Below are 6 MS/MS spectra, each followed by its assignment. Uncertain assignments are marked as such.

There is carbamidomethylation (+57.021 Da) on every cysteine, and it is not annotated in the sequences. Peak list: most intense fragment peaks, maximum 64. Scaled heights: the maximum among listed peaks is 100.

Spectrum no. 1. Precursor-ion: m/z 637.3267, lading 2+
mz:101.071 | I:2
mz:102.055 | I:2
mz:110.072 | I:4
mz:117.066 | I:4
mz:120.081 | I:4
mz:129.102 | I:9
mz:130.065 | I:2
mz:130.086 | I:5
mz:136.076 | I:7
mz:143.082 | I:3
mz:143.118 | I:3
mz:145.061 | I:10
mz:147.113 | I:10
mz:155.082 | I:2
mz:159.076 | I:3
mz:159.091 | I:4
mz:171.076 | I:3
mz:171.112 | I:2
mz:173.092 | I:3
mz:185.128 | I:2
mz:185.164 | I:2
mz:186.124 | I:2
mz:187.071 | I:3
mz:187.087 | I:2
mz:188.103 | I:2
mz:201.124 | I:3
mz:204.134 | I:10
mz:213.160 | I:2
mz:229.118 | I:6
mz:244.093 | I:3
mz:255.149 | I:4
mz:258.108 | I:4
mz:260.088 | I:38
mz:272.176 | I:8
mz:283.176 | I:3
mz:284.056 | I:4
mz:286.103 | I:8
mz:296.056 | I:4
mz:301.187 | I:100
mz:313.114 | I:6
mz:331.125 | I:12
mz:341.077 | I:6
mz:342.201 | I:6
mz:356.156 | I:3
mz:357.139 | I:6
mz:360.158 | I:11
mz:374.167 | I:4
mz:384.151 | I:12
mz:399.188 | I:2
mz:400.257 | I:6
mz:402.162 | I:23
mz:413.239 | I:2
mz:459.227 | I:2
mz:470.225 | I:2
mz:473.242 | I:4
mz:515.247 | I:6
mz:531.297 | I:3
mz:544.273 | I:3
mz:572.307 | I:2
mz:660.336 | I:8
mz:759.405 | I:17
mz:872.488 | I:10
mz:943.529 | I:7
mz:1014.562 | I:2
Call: SGDAAIVEMVPGK
How sure: fairly high
Not ruled out: none found
Modified residues: none; Calculated mass: 1272.6384 Da; Observed mass: 1272.639 Da
Annotation: y1 (147.113), y2 (204.134), y3 (301.187), y4 (400.257), y5 (531.297), y6 (660.336), y7 (759.405), y8 (872.488), y9 (943.529), y10 (1014.562), b2 (145.061), b3 (260.088), b4 (331.125), b5 (402.162), b6 (515.247), y1-H2O (129.102), y1-NH3 (130.086), y2-H2O (186.124), y3-H2O (283.176), b4-H2O (313.114), b5-H2O (384.151), a2 (117.066), a5 (374.167), int. AA (143.082), int. PG (155.082), int. DA-CO (159.076), int. AI (185.128), int. IV-CO (185.164), int. DA (187.071), int. VE-CO (201.124), int. IV (213.160), int. VE (229.118), int. GDA (244.093), int. DAA (258.108), int. IVE (342.201), int. VEM (360.158), int. AIVE (413.239), int. VEMV (459.227), int. IVEM (473.242), immonium E (102.055)

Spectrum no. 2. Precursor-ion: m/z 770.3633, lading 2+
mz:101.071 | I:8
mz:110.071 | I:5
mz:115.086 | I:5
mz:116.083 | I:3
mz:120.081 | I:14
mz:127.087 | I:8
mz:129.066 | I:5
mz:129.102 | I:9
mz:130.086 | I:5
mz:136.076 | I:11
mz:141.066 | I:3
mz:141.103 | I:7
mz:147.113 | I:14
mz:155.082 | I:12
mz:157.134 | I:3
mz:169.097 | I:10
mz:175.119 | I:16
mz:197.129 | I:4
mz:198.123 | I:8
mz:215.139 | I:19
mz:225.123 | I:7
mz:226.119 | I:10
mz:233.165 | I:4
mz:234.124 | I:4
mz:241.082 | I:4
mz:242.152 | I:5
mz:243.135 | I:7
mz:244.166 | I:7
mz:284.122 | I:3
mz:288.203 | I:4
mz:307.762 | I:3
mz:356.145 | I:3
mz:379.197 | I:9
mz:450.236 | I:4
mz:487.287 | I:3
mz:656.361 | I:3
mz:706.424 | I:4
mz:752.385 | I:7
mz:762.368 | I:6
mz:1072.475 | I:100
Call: ELGPAPEEDDVGSPK
How sure: fairly high
Not ruled out: none found
Modified residues: none; Calculated mass: 1538.7100 Da; Observed mass: 1538.712 Da
Annotation: y1 (147.113), y2 (244.166), y5 (487.287), y10 (1072.475), b2 (243.135), y1-H2O (129.102), y1-NH3 (130.086), b2-H2O (225.123), b4-H2O (379.197), b5-H2O (450.236), a2 (215.139), int. GP-CO (127.087), int. PA-CO (141.103), int. GP (155.082), int. PA (169.097), int. GPA (226.119), int. PEE (356.145)

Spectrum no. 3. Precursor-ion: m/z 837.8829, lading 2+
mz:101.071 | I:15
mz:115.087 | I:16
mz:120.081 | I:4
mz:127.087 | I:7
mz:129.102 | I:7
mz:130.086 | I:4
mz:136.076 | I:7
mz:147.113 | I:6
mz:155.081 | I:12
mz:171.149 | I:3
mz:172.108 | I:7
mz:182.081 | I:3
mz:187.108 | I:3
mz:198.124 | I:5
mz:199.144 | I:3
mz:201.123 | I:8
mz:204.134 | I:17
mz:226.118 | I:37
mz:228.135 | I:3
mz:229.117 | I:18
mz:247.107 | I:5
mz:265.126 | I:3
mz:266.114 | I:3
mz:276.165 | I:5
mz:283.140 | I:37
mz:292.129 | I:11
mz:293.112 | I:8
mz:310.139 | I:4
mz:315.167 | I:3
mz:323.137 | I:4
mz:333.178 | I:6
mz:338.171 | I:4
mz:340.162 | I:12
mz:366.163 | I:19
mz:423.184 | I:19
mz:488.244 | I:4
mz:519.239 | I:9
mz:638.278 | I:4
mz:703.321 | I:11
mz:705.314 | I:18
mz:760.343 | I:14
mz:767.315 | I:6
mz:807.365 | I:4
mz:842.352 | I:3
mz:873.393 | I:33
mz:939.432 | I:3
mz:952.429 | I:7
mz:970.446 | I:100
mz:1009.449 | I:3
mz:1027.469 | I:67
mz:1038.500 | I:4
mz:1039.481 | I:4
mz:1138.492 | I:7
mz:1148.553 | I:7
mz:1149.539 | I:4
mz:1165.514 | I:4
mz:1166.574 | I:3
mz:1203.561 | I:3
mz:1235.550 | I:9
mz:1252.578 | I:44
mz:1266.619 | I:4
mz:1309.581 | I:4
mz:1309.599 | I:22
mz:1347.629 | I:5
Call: unidentified
Observed mass: 1673.751 Da

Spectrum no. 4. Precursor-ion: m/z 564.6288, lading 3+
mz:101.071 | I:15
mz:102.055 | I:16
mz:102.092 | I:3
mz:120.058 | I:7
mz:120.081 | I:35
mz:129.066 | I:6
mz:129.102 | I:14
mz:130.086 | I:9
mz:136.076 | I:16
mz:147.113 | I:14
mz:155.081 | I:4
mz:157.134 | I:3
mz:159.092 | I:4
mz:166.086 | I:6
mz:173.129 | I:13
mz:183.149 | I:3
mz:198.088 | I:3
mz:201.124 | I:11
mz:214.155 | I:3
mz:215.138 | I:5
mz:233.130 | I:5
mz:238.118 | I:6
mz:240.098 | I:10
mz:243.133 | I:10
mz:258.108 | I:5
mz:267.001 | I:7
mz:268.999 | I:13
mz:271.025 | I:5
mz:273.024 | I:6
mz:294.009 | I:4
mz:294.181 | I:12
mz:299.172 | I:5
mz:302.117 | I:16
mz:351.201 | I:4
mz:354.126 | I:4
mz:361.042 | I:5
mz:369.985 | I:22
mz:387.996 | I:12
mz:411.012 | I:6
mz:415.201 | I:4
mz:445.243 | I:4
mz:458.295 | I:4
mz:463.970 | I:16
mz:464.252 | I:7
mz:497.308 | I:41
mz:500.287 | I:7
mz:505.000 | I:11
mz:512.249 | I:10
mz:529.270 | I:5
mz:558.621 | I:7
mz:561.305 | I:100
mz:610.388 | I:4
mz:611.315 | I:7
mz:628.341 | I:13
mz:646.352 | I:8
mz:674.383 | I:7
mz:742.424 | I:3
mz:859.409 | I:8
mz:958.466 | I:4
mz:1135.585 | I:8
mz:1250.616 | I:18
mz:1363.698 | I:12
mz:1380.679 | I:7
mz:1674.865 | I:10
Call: QSLLDLAREWGEFK
How sure: fairly high
Not ruled out: none found
Modified residues: none; Calculated mass: 1690.8679 Da; Observed mass: 1690.865 Da
Annotation: y1 (147.113), y2 (294.181), y9 (1135.585), y10 (1250.616), y11 (1363.698), y1-H2O (129.102), y1-NH3 (130.086), b2-H2O (198.088), b12-H2O (1380.679), a1 (101.071), p-H2O 3+ (558.621), immonium E (102.055), immonium F (120.081), immonium W (159.092)

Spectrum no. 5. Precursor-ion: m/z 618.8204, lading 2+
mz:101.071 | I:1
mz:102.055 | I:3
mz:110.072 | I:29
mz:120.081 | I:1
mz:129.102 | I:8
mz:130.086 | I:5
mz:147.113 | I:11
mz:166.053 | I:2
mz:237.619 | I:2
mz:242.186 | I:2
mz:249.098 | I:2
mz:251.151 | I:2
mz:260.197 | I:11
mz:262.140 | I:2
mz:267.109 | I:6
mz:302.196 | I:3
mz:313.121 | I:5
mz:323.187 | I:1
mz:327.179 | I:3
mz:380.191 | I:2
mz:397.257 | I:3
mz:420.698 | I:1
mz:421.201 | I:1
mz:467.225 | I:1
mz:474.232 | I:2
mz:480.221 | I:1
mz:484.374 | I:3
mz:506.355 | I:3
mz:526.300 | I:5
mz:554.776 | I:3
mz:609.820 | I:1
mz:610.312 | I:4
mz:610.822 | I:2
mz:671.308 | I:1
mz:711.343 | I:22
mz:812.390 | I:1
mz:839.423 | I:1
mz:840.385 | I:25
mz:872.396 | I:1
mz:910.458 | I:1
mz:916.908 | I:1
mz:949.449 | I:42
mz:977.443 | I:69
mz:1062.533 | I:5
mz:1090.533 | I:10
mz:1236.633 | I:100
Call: none found
Observed mass: 1235.626 Da

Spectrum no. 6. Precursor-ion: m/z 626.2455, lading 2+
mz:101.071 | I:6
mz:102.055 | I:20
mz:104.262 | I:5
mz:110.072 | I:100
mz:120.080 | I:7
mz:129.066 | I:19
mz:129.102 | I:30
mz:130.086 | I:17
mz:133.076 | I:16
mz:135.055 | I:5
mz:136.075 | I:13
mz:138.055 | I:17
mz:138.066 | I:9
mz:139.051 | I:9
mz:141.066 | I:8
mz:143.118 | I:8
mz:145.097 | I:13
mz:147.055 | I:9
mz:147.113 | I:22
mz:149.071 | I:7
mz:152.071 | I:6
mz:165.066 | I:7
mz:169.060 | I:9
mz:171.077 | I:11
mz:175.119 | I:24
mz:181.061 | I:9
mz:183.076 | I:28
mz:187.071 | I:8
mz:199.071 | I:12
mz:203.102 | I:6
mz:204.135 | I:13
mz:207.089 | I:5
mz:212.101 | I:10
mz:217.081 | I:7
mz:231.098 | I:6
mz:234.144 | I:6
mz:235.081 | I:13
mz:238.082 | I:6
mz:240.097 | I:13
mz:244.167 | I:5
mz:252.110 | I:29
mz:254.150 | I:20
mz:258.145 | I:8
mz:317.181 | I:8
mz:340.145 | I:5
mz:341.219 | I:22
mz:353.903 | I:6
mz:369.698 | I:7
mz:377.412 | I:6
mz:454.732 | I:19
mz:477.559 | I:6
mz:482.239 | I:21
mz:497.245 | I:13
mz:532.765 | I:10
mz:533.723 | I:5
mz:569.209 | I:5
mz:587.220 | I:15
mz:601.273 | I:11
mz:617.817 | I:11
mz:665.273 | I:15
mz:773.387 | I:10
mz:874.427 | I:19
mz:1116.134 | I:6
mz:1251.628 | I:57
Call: HNGYDPCNM(ox)K
How sure: low
Not ruled out: none found
Observed mass: 1250.476 Da
Annotation: y1 (147.113), y5 (665.273), b2 (252.110), b5 (587.220), y1-H2O (129.102), y1-NH3 (130.086), y5-CH4SO (601.273), b2-NH3 (235.081), b5-H2O (569.209), immonium H (110.072), immonium Y (136.075)

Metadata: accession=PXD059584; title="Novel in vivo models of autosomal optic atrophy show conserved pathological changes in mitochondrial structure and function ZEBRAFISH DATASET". Origin (species): Danio rerio. Protease: trypsin. MS/MS acquired on Q Exactive. Note that fragments of known charge are reported as if singly charged.